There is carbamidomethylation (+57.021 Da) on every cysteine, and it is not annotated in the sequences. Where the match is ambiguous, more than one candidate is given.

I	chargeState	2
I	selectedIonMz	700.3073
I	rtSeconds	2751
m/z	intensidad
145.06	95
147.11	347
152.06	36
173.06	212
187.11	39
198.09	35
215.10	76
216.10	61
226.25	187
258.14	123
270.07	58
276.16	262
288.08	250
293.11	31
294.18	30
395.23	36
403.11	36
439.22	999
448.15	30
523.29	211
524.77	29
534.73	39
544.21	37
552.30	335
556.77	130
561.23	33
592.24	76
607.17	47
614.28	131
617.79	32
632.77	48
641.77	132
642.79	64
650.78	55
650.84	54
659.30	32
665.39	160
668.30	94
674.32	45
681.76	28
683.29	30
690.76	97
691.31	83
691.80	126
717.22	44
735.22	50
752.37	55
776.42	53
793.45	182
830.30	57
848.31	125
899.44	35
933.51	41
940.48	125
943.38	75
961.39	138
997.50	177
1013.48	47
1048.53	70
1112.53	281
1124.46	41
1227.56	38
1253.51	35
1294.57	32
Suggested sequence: DGDN[+0.9840]GM[+15.9949]QLIYEK
Reliability: 0.99
Mods: deamidation on N4 and oxidation on M6
Theoretical neutral mass: 1398.5973 Da
Precursor mass error: +2.0 ppm
Cleavages seen: 11 of 11
Neutral mass: 1398.600 Da
Stretches of unproven order: none
Fragment matches:
y(3): 439.22
y(1): 147.11
y(4): 552.30
y(9): 1112.53
y(2): 276.16
b(3): 288.08
b(2): 173.06
y(6): 793.45
y(8): 997.50
y(5): 665.39
b(9): 961.39
y(10)(2+): 614.28
y(9)(2+): 556.77
b(8): 848.31
y(7): 940.48
y(2)-H2O: 258.14
a(2): 145.06
b(9)-H2O: 943.38
y(9)-CH4SO: 1048.53
y(11)(2+): 642.79
b(3)-H2O: 270.07
b(8)-H2O: 830.30
y(6)-NH3: 776.42
b(7): 735.22
b(6): 607.17
b(7)-H2O: 717.22
y(8)-CH4SO: 933.51
b(10): 1124.46
y(10): 1227.56
b(4): 403.11
internal YE: 293.11
internal N[+0.9840]GM[+15.9949]Q: 448.15
y(9)-CH4SO(2+): 524.77

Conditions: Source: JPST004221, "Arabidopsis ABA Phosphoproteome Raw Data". Sample: Arabidopsis thaliana. Experimental condition: strain: Col-0; genotype: wild type; material: root; treatment: abscisic acid (ABA); dose: 50 µM; time: 0 min; extract: phosphopeptide enrichment (HAMMOC). enzyme=trypsin. Instrument used: Q Exactive. Fragmentation used: HCD.